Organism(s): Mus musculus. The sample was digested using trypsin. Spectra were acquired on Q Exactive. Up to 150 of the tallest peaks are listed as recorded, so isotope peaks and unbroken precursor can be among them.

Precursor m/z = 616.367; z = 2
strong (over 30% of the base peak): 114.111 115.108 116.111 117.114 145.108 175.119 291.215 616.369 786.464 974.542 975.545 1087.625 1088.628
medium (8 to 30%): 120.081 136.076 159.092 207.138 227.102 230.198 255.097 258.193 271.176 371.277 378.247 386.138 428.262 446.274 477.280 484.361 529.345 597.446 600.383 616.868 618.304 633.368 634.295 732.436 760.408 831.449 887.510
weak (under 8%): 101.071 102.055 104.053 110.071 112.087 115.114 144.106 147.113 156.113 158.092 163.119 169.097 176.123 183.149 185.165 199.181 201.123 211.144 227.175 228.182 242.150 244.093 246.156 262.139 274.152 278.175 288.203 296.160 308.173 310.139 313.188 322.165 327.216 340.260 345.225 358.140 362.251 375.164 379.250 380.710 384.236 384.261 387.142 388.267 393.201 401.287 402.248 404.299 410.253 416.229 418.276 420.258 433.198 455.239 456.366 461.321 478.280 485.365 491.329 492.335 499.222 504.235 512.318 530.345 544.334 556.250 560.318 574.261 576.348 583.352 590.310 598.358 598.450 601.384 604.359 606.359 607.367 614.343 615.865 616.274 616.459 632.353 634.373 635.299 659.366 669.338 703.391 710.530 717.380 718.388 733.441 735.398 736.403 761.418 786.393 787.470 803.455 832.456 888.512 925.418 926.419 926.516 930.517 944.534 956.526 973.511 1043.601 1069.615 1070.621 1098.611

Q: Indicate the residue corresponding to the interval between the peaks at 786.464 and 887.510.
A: Here the gap is 101.046, a match for threonine (T) with its residue mass of 101.048.

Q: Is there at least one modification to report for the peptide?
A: Yes. What should be reported: an iTRAQ 4-plex tag on the N-terminus.

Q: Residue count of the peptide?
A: Residues: 10.

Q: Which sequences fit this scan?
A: [+144.1021]-LSTWAGALLR
P(correct): 0.99

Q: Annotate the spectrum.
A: 112.087 is immonium R-NH3; 114.111 is reporter ion; 115.108 is reporter ion; 115.114 is reporter ion; 116.111 is reporter ion; 117.114 is reporter ion; 145.108 is cleaved tag; 158.092 is y1-NH3; 159.092 is immonium W; 175.119 is y1; 176.123 is y1 M+1; 199.181 is int. LL-CO; 227.175 is int. LL; 230.198 is a1; 242.150 is int. GAL; 258.193 is b1; 271.176 is y2-NH3; 288.203 is y2; 313.188 is int. AGAL; 327.216 is b2-H2O; 345.225 is b2; 375.164 is int. STW; 384.261 is y3-NH3; 401.287 is y3; 418.276 is a3; 428.262 is b3-H2O; 446.274 is b3; 512.318 is y5-NH3; 529.345 is y5; 530.345 is y5 M+1; 583.352 is y6-NH3; 600.383 is y6; 601.384 is y6 M+1; 604.359 is a4; 607.367 is p-H2O^2+; 614.343 is b4-H2O; 616.369 is p^2+; 616.868 is p^2+ M+1; 632.353 is b4; 703.391 is b5; 760.408 is b6; 761.418 is b6 M+1; 786.464 is y7; 787.470 is y7 M+1; 803.455 is a7; 831.449 is b7; 832.456 is b7 M+1; 887.510 is y8; 888.512 is y8 M+1; 926.516 is b8-H2O; 944.534 is b8; 956.526 is y9-H2O; 974.542 is y9; 975.545 is y9 M+1

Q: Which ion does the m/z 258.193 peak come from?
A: Peak m/z 258.193 -> b1: the first residue (L), charge 1+.

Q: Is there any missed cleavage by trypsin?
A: No.

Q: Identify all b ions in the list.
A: b1, b2, b3, b4, b5, b6, b7 and b8.

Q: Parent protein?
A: Mitochondrial import inner membrane translocase subunit Tim29 (Timm29, Q8BGX2), residues 37 to 46.